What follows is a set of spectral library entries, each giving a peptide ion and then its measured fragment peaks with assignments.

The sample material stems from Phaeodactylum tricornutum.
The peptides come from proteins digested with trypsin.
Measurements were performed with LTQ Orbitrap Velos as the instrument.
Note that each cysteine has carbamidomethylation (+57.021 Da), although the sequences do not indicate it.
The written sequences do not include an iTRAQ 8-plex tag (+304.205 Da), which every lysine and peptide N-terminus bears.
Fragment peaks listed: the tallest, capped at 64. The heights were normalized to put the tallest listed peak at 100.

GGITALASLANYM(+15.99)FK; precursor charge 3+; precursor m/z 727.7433
#1 110.071 11
#2 136.076 31 immonium Y
#3 141.101 13
#4 147.109 15
#5 149.117 10
#6 161.110 9
#7 175.119 23
#8 201.123 9
#9 201.184 21
#10 203.184 11
#11 219.194 43
#12 221.193 21
#13 223.201 17
#14 253.079 60
#15 254.150 13
#16 255.086 100
#17 257.092 11
#18 305.208 25
#19 308.191 10
#20 318.688 9
#21 323.216 18
#22 343.709 47
#23 352.714 28
#24 368.171 17
#25 409.256 51
#26 418.291 14
#27 444.773 26
#28 451.315 74 y1
#29 479.288 27
#30 484.325 21
#31 488.291 14
#32 489.333 10
#33 532.332 12 b3
#34 535.828 18
#35 538.351 9
#36 543.865 23
#37 564.398 10
#38 598.385 47 y2
#39 616.401 11
#40 621.417 9
#41 633.384 18 b4
#42 636.363 10
#43 667.390 10
#44 681.422 15 y3-64
#45 704.421 73 b5
#46 706.031 10
#47 745.420 27 y3
#48 817.504 42 b6
#49 844.487 13 y4-64
#50 888.547 28 b7
#51 908.478 16 y4
#52 957.565 64 b8-18
#53 958.521 19 y5-64
#54 973.637 27
#55 975.571 34 b8
#56 1022.526 25 y5
#57 1086.723 46
#58 1093.555 16 y6
#59 1149.689 30
#60 1150.708 16
#61 1199.803 38
#62 1233.690 12
#63 1304.768 11
#64 1307.788 10
Estimated probability: 99%

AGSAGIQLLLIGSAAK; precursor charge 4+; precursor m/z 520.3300
#1 101.071 9 immonium Q
#2 143.082 4 int. AA
#3 143.117 5
#4 153.108 6
#5 159.076 7 int. SA
#6 198.087 8
#7 199.181 15 int. LL-28
#8 214.155 5 int. IQ-28
#9 219.194 10
#10 226.160 5 y1^2
#11 227.175 18 int. LL
#12 242.150 13 int. IQ
#13 261.680 20 y2^2
#14 287.167 16
#15 296.172 11
#16 297.198 7 y3^2
#17 299.170 5 int. GIQ
#18 305.210 7 intact tag
#19 324.683 23
#20 340.259 12 int. LLL
#21 355.234 11 int. IQL
#22 360.219 6 y5-18^2
#23 367.229 6
#24 376.247 11 b1
#25 381.225 27
#26 406.261 4
#27 425.767 11 y6^2
#28 433.269 8 b2
#29 436.251 5
#30 445.254 37
#31 450.314 7
#32 451.316 97 y1
#33 468.318 14 int. IQLL
#34 473.307 5 y7-18^2
#35 482.310 4 y7^2
#36 492.790 7
#37 501.339 8
#38 501.797 82
#39 503.309 6
#40 522.352 87 y2
#41 525.339 5
#42 558.338 58
#43 566.378 8
#44 581.401 7
#45 591.338 17 b4
#46 593.389 23 y3
#47 614.880 27
#48 630.349 4 b5-18
#49 638.422 5
#50 647.352 7
#51 648.359 100 b5
#52 650.418 7 y10-18^2
#53 671.424 7
#54 680.423 17 y4
#55 719.433 15 y5-18
#56 731.956 7
#57 737.442 75 y5
#58 761.442 28 b6
#59 832.514 7 y6-18
#60 850.526 22 y6
#61 889.501 32 b7
#62 963.610 10 y7
#63 1002.584 17 b8
#64 1115.663 10 b9
Estimated probability: 90%